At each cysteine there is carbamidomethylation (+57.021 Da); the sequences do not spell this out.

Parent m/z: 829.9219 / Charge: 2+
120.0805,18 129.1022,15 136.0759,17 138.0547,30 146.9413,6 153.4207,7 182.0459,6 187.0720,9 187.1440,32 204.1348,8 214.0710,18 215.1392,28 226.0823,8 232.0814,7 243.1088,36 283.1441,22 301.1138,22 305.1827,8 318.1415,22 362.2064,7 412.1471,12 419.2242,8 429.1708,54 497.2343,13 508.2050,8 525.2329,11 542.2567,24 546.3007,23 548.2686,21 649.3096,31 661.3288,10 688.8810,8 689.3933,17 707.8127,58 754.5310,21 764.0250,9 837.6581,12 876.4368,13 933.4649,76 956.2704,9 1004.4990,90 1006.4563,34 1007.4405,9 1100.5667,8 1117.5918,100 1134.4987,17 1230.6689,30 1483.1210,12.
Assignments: -
Top candidate: no confident match
Precursor neutral mass: 1657.829 Da

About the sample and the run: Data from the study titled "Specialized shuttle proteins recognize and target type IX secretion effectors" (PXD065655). Sample organism: Flavobacterium johnsoniae. Experimental condition: strain: CJ1827 (streptomycin-resistant derivative of ATCC 17061); material: cell lysate; medium: Casitone Yeast Extract (CYE); extract: anti-GFP co-immunoprecipitation after DSSO cross-linking. Enzyme: trypsin. The data come from Q Exactive Plus. Where isotope peaks gave a fragment's charge, it was converted to its singly charged m/z.